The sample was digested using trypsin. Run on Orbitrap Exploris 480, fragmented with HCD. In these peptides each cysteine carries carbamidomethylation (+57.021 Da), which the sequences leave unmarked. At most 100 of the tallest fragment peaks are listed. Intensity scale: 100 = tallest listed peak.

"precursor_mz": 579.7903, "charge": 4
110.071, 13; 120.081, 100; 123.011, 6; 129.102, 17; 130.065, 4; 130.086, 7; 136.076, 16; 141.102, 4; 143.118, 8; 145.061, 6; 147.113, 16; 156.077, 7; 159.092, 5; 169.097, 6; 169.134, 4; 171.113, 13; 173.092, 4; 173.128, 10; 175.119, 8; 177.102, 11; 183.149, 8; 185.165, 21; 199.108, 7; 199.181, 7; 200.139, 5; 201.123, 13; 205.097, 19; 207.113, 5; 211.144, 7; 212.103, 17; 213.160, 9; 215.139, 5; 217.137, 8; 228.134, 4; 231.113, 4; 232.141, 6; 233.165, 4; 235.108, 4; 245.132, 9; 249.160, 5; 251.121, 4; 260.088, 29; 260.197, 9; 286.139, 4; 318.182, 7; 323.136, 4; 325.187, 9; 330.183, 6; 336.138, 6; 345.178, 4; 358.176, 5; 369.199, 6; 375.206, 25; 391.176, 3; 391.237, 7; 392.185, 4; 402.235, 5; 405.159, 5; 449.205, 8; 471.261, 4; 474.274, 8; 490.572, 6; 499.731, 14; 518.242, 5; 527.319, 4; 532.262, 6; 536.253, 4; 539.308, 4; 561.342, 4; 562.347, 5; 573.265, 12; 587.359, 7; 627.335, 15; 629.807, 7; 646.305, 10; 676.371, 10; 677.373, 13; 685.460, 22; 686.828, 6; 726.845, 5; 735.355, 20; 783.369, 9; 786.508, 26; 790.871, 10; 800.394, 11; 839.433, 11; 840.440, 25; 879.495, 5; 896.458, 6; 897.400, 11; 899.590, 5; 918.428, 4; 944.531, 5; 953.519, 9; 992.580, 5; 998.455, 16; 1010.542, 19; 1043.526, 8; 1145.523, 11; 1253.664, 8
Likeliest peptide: LSFMGLPTPNLFTGGHNYHGR (prob. 99%)
PTMs: none
Elemental formula: C105H154N30O28S
Theoretical neutral mass: 2315.1270 Da
Explained intensity: 36%
Bonds covered: 14 of 20
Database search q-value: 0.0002
Observed mass: 2315.132 Da
Order not shown by the fragments: L1-S2, F3-G5, L6-T8
Peak labels: 110.07: H immonium | 120.08: F immonium | 136.08: Y immonium | 173.13: a2 | 175.12: y1 | 201.12: b2 | 232.14: y2 | 325.19: int PNL | 330.18: b3-H2O | 336.14: int FMG | 369.20: y3 | 392.19: y6(2+) | 449.21: y8(2+) | 490.57: y13(3+) | 499.73: y9(2+) | 518.24: b5-H2O | 532.26: y4 | 536.25: b5 | 573.27: y10(2+) | 629.81: y11(2+) | 646.31: y5 | 686.83: y12(2+) | 726.85: y13-NH3(2+) | 735.36: y13(2+) | 783.37: y6 | 897.40: y8 | 998.46: y9 | 1145.52: y10
Looks chimeric with: FGLYDAVMLK, charge 2, m/z 578.81; its peaks: 147.11: y1 | 205.10: b2 | 260.20: y2 | 318.18: b3 | 391.24: y3 | 561.34: y5 | 676.37: y6 | 839.43: y7